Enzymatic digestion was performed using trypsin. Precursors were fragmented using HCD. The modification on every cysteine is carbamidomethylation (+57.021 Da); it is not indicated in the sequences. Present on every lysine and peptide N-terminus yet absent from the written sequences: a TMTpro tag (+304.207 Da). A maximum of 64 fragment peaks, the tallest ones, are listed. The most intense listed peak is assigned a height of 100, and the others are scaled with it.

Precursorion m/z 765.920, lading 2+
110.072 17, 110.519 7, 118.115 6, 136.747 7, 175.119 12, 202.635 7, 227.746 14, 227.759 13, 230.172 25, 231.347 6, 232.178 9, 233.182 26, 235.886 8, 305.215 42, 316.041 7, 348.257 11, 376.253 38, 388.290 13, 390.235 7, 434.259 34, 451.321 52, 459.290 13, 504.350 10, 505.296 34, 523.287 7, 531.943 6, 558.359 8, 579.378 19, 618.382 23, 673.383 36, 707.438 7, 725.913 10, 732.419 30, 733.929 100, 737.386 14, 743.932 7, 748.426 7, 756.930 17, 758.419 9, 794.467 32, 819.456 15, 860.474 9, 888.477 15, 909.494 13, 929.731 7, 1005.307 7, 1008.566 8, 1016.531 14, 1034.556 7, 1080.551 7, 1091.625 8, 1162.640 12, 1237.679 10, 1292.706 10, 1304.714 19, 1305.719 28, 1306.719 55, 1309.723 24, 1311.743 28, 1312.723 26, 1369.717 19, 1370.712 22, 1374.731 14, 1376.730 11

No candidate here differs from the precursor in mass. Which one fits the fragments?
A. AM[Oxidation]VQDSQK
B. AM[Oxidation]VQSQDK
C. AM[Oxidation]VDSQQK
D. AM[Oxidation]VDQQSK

C.

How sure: 90%
Peaks accounted for: 305.215 -> intact tag, 348.257 -> a1, 376.253 -> b1, 451.321 -> y1, 459.290 -> b2-CH4SO, 523.287 -> b2, 558.359 -> b3-CH4SO, 579.378 -> y2, 673.383 -> b4-CH4SO, 707.438 -> y3, 733.929 -> precursor-CH4SO++, 737.386 -> b4, 756.930 -> precursor-H2O++, 794.467 -> y4, 888.477 -> b6-CH4SO, 909.494 -> y5, 1008.566 -> y6, 1016.531 -> b7-CH4SO, 1080.551 -> b7